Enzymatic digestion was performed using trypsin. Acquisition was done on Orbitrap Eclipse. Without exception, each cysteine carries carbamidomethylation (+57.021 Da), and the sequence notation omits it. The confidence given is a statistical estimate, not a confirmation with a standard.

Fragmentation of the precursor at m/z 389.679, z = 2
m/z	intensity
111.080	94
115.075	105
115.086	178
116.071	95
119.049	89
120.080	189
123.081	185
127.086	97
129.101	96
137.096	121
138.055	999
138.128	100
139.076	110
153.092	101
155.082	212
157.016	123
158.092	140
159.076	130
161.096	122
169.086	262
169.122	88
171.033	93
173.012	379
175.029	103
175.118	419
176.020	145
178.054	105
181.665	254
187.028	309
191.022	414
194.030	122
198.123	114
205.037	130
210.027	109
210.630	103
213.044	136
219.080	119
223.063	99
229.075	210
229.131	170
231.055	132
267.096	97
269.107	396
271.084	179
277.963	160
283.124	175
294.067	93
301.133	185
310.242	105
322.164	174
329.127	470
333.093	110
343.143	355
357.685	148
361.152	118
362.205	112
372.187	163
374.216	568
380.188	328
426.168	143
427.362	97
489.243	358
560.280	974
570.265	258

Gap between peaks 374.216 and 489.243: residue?
Subtraction gives 115.027, which matches the residue mass of aspartate (D) (115.027).

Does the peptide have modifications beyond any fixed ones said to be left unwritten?
Yes, it carries oxidation on M2.

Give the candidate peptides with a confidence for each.
- AM[Oxidation]ADQAR [high, 95%]

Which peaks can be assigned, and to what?
- 155.08: b2-CH4SO
- 158.09: y1-NH3
- 175.12: y1
- 219.08: b2
- 229.13: y2-NH3
- 374.22: y3
- 489.24: y4
- 560.28: y5

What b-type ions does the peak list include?
b2.

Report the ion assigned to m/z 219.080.
The signal at m/z 219.080 is annotated b2: the first 2 residues (AM), charge 1+.

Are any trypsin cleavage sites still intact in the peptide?
Count: 0.